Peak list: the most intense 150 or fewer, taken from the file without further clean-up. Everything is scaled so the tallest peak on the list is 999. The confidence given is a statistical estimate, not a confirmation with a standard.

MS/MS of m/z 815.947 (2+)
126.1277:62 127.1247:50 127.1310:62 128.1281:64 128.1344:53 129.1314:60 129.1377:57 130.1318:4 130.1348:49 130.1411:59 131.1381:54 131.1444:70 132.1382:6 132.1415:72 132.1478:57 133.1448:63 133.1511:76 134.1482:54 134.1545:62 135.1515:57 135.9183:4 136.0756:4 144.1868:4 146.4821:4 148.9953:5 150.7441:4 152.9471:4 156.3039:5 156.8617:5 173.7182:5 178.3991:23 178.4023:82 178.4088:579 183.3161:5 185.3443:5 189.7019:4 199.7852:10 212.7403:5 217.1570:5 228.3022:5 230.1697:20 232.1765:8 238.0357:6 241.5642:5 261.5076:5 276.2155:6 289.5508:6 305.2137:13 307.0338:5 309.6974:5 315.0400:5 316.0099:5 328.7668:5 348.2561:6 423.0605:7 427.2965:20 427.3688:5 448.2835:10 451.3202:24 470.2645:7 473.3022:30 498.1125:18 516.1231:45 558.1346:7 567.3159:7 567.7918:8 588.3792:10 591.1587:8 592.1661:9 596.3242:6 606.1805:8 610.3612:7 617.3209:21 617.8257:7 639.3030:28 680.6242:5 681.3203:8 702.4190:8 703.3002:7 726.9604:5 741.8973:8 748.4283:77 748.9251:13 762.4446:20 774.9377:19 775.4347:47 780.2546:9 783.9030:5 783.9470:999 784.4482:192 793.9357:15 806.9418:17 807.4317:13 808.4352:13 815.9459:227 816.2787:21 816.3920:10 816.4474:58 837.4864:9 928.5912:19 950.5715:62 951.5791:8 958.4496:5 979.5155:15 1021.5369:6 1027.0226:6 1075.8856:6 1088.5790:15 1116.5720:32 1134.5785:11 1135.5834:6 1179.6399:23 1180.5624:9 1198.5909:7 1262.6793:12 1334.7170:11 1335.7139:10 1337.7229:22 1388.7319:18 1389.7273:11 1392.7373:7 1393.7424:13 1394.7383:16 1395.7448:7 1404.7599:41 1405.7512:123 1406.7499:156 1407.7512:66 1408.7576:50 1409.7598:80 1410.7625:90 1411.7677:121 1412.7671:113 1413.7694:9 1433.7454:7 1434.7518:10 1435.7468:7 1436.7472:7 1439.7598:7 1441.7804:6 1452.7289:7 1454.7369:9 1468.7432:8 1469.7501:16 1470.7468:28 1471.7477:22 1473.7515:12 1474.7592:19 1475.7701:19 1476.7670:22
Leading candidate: (tmtpro)-M(ox)NDILNHK(tmtpro) and a sodium ion in place of a proton (+21.982 Da), position not fixed by the fragments
Estimated probability: 40%
Assignments:
ion	m/z
reporter ion	126.1277
reporter ion	127.1247
reporter ion	127.1310
reporter ion	128.1281
reporter ion	128.1344
reporter ion	129.1314
reporter ion	129.1377
reporter ion	130.1318
reporter ion	130.1348
reporter ion	130.1411
reporter ion	131.1381
reporter ion	131.1444
reporter ion	132.1382
reporter ion	132.1415
reporter ion	132.1478
reporter ion	133.1448
reporter ion	133.1511
reporter ion	134.1482
reporter ion	134.1545
reporter ion	135.1515
intact tag	305.2137
y1	451.3202
y2	588.3792
b3-CH4SO	639.3030
y3	702.4190
b3	703.3002
precursor-CH4SO^2+	783.9470
precursor-CH4SO^2+ M+1	784.4482
precursor-H2O^2+	806.9418
precursor-NH3^2+	807.4317
precursor^2+	815.9459
precursor^2+ M+1	816.4474
y5	928.5912
b6-CH4SO	979.5155
b7-CH4SO	1116.5720
y7	1179.6399
b7	1180.5624

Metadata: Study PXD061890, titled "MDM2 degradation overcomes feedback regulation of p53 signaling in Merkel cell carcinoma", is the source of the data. Sample origin: Homo sapiens. enzyme=trypsin. Acquired on Orbitrap Fusion Lumos with HCD.